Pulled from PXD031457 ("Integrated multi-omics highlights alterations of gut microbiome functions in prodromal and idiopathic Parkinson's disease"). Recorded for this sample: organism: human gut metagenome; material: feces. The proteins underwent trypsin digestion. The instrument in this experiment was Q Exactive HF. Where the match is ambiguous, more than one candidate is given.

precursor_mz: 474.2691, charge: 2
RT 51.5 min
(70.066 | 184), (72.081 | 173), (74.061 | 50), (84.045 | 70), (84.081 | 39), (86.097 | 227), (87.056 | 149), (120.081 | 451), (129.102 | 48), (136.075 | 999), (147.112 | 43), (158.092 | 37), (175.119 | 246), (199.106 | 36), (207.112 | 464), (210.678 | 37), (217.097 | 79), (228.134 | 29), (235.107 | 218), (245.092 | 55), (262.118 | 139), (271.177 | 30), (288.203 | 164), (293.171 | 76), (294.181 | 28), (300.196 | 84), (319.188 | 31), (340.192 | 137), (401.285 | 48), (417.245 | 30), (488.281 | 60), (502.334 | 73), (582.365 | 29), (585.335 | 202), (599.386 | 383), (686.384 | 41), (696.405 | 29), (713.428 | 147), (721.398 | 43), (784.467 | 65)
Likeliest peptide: YANPTLLR
Probability: 99%
Modifications: none
Formula: C43H70N12O12
Monoisotopic mass: 946.5236 Da
Explained intensity: 68%
Observed mass: 946.524 Da
Fragment assignments: y1 +R at 175.119; y2 +L at 288.203; y3 +L at 401.285; y4 +T at 502.334; y5 +P at 599.386; y5^2 at 300.196; y6 +N at 713.428; y7 +A at 784.467; b2 +YA at 235.107; y1-NH3 at 158.092; y2-NH3 at 271.177; y5-NH3 at 582.365; y6-NH3 at 696.405; b2-H2O at 217.097; a2 at 207.112; PT internal at 199.106; imm P at 70.066; imm T at 74.061; imm L/I at 86.097; imm N at 87.056; imm Y at 136.075
Likely co-fragmented peptide: FNTPAELR (2+), giving b2 at 262.118; y3 at 417.245; y4 at 488.281; y5 at 585.335; y6 at 686.384